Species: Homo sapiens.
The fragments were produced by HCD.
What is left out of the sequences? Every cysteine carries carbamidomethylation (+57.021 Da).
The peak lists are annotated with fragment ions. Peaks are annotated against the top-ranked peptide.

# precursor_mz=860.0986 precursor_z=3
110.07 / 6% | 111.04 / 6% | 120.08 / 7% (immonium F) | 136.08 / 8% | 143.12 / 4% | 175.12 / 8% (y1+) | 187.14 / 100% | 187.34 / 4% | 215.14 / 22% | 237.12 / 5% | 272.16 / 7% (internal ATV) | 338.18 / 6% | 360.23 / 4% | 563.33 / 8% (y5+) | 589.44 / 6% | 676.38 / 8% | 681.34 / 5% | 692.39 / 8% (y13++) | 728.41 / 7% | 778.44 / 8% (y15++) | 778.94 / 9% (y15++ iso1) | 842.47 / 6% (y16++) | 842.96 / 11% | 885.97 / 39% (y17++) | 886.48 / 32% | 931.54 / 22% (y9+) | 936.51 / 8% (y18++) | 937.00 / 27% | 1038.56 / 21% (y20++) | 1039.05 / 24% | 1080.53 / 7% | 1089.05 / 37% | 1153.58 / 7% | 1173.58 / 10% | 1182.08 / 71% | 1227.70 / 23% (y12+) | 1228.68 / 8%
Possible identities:
1) [Carbamyl]-LGECGFTSQTARPQAPATVGLAFR 0.90
Modified residues: carbamylation on the N-terminus
Formula: C111H176N34O35S
Calculated mass: 2577.2758 Da
Error: -0.7 ppm
Matched intensity: 29%
Protein: Elongin-B (ELOB, Q15370)
Species: Homo sapiens
Neutral mass: 2577.274 Da